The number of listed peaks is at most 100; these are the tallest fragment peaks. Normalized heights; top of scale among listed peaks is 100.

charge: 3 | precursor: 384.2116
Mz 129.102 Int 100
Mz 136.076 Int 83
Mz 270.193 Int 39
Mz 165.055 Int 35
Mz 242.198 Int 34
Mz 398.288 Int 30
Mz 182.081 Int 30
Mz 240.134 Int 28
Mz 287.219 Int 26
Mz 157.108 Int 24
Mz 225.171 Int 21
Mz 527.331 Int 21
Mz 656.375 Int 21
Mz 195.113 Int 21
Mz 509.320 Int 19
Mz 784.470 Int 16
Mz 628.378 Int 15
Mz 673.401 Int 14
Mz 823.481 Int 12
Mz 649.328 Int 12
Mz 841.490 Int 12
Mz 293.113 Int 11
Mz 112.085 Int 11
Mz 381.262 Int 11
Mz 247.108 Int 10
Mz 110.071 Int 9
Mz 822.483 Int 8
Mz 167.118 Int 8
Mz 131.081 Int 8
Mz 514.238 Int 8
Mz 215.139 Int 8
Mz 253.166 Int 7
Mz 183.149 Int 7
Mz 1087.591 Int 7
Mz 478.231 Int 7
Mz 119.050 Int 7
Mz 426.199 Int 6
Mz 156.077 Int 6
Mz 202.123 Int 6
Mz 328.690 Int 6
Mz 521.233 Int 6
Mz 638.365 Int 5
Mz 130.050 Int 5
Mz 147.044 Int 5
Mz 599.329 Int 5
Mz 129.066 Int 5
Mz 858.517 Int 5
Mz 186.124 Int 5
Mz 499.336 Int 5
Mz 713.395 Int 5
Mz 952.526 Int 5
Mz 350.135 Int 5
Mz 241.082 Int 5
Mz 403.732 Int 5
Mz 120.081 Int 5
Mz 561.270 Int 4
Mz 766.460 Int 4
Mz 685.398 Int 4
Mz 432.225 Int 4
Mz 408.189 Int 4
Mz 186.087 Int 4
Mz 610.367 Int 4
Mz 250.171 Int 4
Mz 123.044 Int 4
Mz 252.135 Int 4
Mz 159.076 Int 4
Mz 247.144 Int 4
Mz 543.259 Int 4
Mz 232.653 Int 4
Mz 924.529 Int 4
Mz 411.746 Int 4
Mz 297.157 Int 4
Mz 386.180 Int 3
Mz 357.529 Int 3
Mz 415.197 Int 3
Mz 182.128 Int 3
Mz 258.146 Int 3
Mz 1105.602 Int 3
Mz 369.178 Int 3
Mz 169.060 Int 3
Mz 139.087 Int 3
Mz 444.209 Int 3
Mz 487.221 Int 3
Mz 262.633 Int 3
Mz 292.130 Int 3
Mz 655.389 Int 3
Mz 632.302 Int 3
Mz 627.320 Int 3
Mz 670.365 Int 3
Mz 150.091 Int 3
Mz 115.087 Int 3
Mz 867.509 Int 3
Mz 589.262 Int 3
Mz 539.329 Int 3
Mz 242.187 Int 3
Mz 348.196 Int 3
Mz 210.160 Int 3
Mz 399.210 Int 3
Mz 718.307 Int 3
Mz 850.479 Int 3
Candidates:
#1 RLKEEKGQY 99%
PTMs: none
Formula: C50H83N15O16
Theoretical neutral mass: 1149.6142 Da
Precursor error: -1.1 ppm
Backbone bonds with an ion: 7 of 8
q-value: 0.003
Source protein: Probable 3-ketoacyl-CoA thiolase (hadb-1, P34255)
Residues: 418-426
Protein's organism: Caenorhabditis elegans
Observed mass: 1149.613 Da
Marked peaks: 182.081: y1, 270.193: b2, 398.288: b3, 527.331: b4, 656.375: b5, 328.690: b5(2+), 784.470: b6, 841.490: b7, 292.130: y2-H2O, 293.113: y2-NH3, 350.135: y3-NH3, 478.231: y4-NH3, 253.166: b2-NH3, 381.262: b3-NH3, 509.320: b4-H2O, 638.365: b5-H2O, 766.460: b6-H2O, 823.481: b7-H2O, 952.526: b8-NH3, 242.198: a2, 499.336: a4, 628.378: a5, 444.209: EEKG internal, 112.085: immonium R-NH3, 136.076: immonium Y

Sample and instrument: Species: Caenorhabditis elegans. Digest: chymotrypsin.